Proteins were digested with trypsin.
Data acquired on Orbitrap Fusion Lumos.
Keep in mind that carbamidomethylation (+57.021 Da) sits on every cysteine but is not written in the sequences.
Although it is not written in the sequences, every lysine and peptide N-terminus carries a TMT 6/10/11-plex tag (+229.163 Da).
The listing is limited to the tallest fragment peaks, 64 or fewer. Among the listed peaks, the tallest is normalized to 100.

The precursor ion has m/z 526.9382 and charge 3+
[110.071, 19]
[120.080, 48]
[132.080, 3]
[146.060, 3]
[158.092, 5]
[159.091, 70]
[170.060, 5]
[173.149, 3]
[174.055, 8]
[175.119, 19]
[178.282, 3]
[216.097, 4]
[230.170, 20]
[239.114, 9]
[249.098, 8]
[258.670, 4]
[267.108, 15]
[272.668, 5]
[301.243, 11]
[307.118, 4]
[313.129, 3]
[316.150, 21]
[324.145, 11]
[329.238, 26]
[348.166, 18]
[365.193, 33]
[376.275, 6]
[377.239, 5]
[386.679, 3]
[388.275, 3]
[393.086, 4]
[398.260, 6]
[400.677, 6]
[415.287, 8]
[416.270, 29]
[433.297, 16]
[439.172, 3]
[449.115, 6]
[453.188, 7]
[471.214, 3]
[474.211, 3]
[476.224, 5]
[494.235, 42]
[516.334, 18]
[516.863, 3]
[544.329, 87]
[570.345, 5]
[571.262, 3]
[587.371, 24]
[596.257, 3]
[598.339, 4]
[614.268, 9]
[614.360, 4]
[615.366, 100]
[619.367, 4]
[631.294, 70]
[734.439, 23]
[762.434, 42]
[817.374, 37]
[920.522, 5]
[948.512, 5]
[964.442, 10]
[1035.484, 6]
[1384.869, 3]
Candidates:
  VSQAFWHEW(kyn)R (prob. 90%)
Error: -0.9 ppm
Bond coverage: 9 of 9
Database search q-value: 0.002
Observed mass: 1577.793 Da
Order not fixed by the main ion series: none
Identified fragments: 110.071 (imm(H)); 120.080 (imm(F)); 158.092 (y1-NH3); 159.091 (imm(W)); 175.119 (y1); 216.097 (SQ internal); 230.170 (intact tag); 239.114 (HE-CO internal); 249.098 (HE-H2O internal); 267.108 (HE internal); 301.243 (a1); 316.150 (y4++); 324.145 (WH internal); 329.238 (b1); 348.166 (y2-NH3); 365.193 (y2); 388.275 (a2); 398.260 (b2-H2O); 400.677 (y5-NH3++); 416.270 (b2); 453.188 (WHE internal); 471.214 (FWH internal); 474.211 (y6-NH3++); 476.224 (y3-H2O); 494.235 (y3); 516.334 (a3); 544.329 (b3); 587.371 (a4); 598.339 (b4-NH3); 614.268 (y4-NH3); 615.366 (b4); 631.294 (y4); 734.439 (a5); 762.434 (b5); 817.374 (y5); 920.522 (a6); 948.512 (b6); 964.442 (y6); 1035.484 (y7)